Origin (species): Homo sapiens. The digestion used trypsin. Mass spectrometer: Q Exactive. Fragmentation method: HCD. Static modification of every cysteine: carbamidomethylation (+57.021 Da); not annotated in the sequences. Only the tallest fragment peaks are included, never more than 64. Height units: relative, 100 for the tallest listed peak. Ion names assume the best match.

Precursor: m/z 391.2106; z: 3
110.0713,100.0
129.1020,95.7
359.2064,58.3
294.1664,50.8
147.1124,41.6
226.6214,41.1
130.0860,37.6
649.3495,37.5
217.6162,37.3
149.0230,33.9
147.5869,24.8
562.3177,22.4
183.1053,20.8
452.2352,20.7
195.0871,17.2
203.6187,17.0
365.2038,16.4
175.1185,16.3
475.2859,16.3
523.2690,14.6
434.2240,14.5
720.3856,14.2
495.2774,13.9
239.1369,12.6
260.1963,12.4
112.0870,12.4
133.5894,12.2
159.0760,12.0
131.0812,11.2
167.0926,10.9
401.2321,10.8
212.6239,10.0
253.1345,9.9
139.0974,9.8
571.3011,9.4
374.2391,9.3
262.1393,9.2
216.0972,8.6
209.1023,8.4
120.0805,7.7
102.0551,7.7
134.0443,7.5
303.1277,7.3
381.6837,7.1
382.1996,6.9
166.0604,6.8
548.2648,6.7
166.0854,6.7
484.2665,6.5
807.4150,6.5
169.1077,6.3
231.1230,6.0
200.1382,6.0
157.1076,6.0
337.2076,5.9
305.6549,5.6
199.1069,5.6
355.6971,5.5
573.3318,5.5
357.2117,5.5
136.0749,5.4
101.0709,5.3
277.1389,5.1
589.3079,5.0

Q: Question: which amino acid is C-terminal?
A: That is lysine (K).

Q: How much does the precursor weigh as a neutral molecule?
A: Computed: 1170.610 Da. Method: (m/z − 1.00728) × 3.

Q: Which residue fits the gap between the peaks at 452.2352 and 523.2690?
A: The gap comes to 71.0338. The residue that fits is alanine (A), residue mass 71.0371.

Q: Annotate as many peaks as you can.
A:
110.07,imm(H)
112.09,imm(R-17)
129.10,y1-18
130.09,y1-17
131.08,internal AS-28
147.11,y1
147.59,b2^2+
159.08,internal AS
183.11,b3^2+
209.10,internal HA
216.10,internal TN
217.62,b4-18^2+
226.62,b4^2+
253.13,b5-18^2+
260.20,y2
262.14,b5^2+
277.14,b2-17
294.17,b2
303.13,internal STN
305.65,b6^2+
337.21,a3
357.21,y3-17
365.20,b3
374.24,y3
434.22,b4-18
452.24,b4
475.29,y4
495.28,a5
523.27,b5
562.32,y5
649.35,y6
720.39,y7
807.42,y8

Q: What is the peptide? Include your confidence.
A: {"RHASASSTNLK": "confident, 99%"}

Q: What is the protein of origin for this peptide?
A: Citrate synthase, mitochondrial (CS, O75390), residues 24 to 34.

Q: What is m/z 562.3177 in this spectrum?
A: m/z 562.3177 is due to y5, that is, the last 5 residues (STNLK), charge 1+.